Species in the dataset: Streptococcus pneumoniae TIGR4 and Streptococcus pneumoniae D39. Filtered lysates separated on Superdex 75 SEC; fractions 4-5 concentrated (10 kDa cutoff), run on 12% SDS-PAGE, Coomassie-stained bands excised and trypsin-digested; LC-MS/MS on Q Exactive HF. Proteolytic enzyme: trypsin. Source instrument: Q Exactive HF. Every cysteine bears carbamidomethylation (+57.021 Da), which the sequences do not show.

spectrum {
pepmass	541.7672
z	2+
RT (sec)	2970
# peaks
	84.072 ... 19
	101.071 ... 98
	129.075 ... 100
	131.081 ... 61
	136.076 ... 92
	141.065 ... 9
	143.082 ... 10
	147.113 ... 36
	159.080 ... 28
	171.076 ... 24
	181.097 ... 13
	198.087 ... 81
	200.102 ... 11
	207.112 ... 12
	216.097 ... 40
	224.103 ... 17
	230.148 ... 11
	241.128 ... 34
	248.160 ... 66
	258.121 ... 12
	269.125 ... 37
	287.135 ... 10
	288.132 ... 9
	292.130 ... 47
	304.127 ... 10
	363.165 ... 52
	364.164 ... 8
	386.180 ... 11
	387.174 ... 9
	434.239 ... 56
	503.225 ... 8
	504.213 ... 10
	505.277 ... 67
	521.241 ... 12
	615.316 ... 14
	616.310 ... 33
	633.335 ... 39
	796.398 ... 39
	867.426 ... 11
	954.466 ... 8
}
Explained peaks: 147.113 -> y1 | 248.160 -> y2 | 434.239 -> y3 | 505.277 -> y4 | 633.335 -> y5 | 796.398 -> y6 | 954.466 -> y8 | 216.097 -> b3 | 287.135 -> b4 | 230.148 -> y2-H2O | 616.310 -> y5-NH3 | 198.087 -> b3-H2O | 269.125 -> b4-H2O | 101.071 -> a2 | 200.102 -> internal QA | 258.121 -> internal AW | 288.132 -> internal WT | 292.130 -> internal YQ | 363.165 -> internal AYQ | 386.180 -> internal QAW | 136.076 -> imm Y
Assignment: GASAYQAWTK - secure
Elemental formula: C49H71N13O15
Precursor error: +0.5 ppm
Share of listed intensity explained: 68%
Cleavages seen: 8 of 9
From protein: Probable transketolase (tkt, P22976)
Organism: Streptococcus pneumoniae
Measured neutral mass: 1081.520 Da
Residues the ladder does not order: G1-A2